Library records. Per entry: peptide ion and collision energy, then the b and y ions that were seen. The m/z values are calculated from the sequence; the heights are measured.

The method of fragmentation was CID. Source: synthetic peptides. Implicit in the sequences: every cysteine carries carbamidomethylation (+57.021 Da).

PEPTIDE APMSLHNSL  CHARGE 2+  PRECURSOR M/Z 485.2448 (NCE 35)
169.097 7 b2
219.134 5 y2
292.164 1 y5++
300.138 5 b3
319.160 1 b6++
333.177 3 y3
335.680 1 y6++
376.181 7 b7++
387.170 3 b4
401.200 18 y7++
419.697 37 b8++
449.726 100 y8++
470.236 9 y4
500.254 2 b5
583.320 7 y5
637.313 11 b6
670.352 31 y6
751.356 7 b7
801.392 33 y7
838.388 6 b8
898.445 1 y8

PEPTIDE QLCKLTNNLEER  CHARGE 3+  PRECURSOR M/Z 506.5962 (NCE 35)
175.119 9 y1
217.106 1 y3++
242.150 4 b2
273.648 5 y4++
304.162 56 y2
322.183 2 b5++
330.669 5 y5++
372.707 3 b6++
387.691 10 y6++
402.181 3 b3
429.729 7 b7++
433.204 100 y3
438.215 11 y7++
494.757 89 y8++
530.276 1 b4
543.292 4 b9++
546.288 33 y4
558.804 26 y9++
607.814 6 b10++
638.819 65 y10++
643.360 5 b5
660.331 21 y5
672.335 5 b11++
695.361 6 y11++
744.407 2 b6
774.374 13 y6
858.450 3 b7
875.422 4 y7
988.506 1 y8
1085.577 1 b9

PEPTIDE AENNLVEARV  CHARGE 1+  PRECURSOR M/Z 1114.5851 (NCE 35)
345.224 9 y3
429.173 1 b4
474.267 1 y4
542.257 6 b5
573.336 4 y5
641.325 5 b6
686.420 5 y6
770.368 2 b7
800.462 7 y7
841.405 2 b8
914.505 100 y8
997.506 29 b9
1043.548 2 y9

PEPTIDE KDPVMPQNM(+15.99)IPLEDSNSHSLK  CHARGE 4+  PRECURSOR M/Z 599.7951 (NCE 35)
171.095 1 b3++
174.118 1 y3++
191.111 1 y5+++
229.126 1 y6+++
244.129 5 b2
258.136 1 y7+++
260.197 2 y2
286.149 1 b5++
286.164 1 y5++
296.479 1 y8+++
334.675 2 b6++
339.493 2 y9+++
341.182 3 b3
343.185 6 y6++
347.229 2 y3
377.188 1 y10+++
386.701 5 y7++
398.705 10 b7++
409.539 10 y11+++
440.250 19 b4
444.215 9 y8++
447.233 6 y12+++
455.726 6 b8++
484.288 4 y4
496.245 5 y13+++
508.736 8 y9++
529.244 20 b9++
534.259 17 y14+++
565.278 3 y10++
571.291 100 b5
571.320 100 y5
576.946 15 y15+++
585.786 35 b10++
613.804 95 y11++
634.312 3 b11++
652.977 25 y17+++
668.344 8 b6
670.346 37 y12++
683.984 3 b18+++
685.363 6 y6
690.854 3 b12++
712.994 9 b19+++
718.350 24 y19+++
743.864 26 y13++
750.689 5 b20+++
755.376 3 b13++
756.693 12 y20+++
772.395 7 y7
796.402 5 b7
800.885 94 y14++
812.889 2 b14++
856.405 5 b15++
864.915 9 y15++
887.422 6 y8
910.445 2 b8
913.441 28 y16++
978.961 1 y17++
1016.464 4 y9
1025.472 9 b18++
1028.495 1 y18++
1057.480 2 b9
1125.530 1 b20++
1129.548 1 y10
1134.535 1 y20++
1170.565 1 b10
1226.601 2 y11
1339.685 1 y12
1380.701 1 b12

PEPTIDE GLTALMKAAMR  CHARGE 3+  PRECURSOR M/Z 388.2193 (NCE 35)
153.583 1 y2++
171.113 10 b2
175.119 1 y1
189.102 1 y3++
224.620 4 y4++
272.160 2 b3
288.668 3 y5++
306.159 5 y2
343.198 1 b4
354.188 9 y6++
358.212 4 b7++
377.197 8 y3
393.731 1 b8++
410.730 16 y7++
429.249 1 b9++
446.249 11 y8++
448.234 12 y4
456.282 1 b5
494.770 1 b10++
496.773 100 y9++
553.315 1 y10++
576.329 1 y5
587.322 1 b6
707.369 1 y6
715.417 1 b7
786.454 1 b8
820.453 1 y7
857.491 1 b9
891.490 1 y8

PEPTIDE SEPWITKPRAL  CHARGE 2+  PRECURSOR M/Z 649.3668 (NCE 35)
203.139 1 y2
217.082 1 b2
292.698 1 y5++
314.135 1 b3
343.221 1 y6++
359.240 1 y3
399.763 1 y7++
456.293 17 y4
470.250 1 b8++
492.803 4 y8++
500.214 2 b4
541.329 100 y9++
548.301 1 b9++
584.388 10 y5
605.851 1 y10++
613.298 4 b5
685.436 25 y6
714.346 2 b6
798.520 16 y7
842.441 1 b7
939.493 1 b8
984.599 2 y8
1081.652 4 y9
1095.595 1 b9
1166.632 1 b10
1210.694 1 y10

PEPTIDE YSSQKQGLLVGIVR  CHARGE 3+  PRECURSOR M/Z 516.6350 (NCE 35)
175.119 1 y1
194.139 1 y3++
251.103 6 b2
272.184 7 y5++
274.187 4 y2
328.726 9 y6++
361.677 1 b6++
385.268 2 y7++
387.271 12 y3
413.779 1 y8++
444.293 100 y4
446.730 11 b8++
466.193 6 b4
477.808 1 y9++
503.272 44 b9++
541.856 2 y10++
543.361 63 y5
552.806 31 b10++
594.288 4 b5
605.885 3 y11++
637.859 4 b12++
649.401 37 y12++
656.445 22 y6
687.393 2 b13++
692.917 8 y13++
722.347 2 b6
769.529 1 y7
779.368 2 b7
826.551 1 y8
892.452 10 b8
954.609 1 y9
1005.536 7 b9
1082.704 1 y10
1104.605 1 b10
1161.626 1 b11

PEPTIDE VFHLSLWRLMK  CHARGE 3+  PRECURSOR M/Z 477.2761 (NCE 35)
147.113 4 y1
192.605 1 b3++
196.122 1 y3++
247.144 10 b2
249.147 4 b4++
274.173 1 y4++
278.153 1 y2
292.663 1 b5++
349.205 1 b6++
367.213 3 y5++
384.203 14 b3
391.237 2 y3
423.755 3 y6++
442.245 4 b7++
467.271 33 y7++
497.287 3 b4
520.295 8 b8++
523.813 34 y8++
547.338 2 y4
576.837 22 b9++
584.319 7 b5
592.342 100 y9++
642.358 20 b10++
665.876 37 y10++
697.403 2 b6
733.418 2 y5
846.502 1 y6
883.482 1 b7
933.534 5 y7
1046.618 1 y8
1152.668 1 b9

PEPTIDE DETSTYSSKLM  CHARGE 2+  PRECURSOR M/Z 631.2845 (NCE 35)
245.077 9 b2
263.142 20 y2
283.154 1 y5++
346.124 8 b3
391.237 9 y3
415.210 6 y7++
433.157 1 b4
458.726 1 y8++
478.269 11 y4
500.217 26 b9++
509.250 12 y9++
534.204 9 b5
556.759 61 b10++
565.301 34 y5
573.771 13 y10++
697.268 12 b6
728.365 24 y6
784.300 9 b7
829.412 12 y7
871.332 10 b8
916.444 15 y8
999.427 72 b9
1017.492 16 y9
1112.511 100 b10

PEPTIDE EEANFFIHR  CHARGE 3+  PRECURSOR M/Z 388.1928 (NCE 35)
156.593 1 y2++
175.119 2 y1
213.135 7 y3++
259.092 1 b2
286.669 51 y4++
312.178 17 y2
330.130 1 b3
360.203 100 y5++
417.224 75 y6++
425.262 4 y3
444.173 11 b4
494.730 1 b8++
517.264 1 y8++
572.330 2 y4
591.241 1 b5
719.399 1 y5
738.309 1 b6
833.442 1 y6
851.393 1 b7
904.479 1 y7
1033.521 1 y8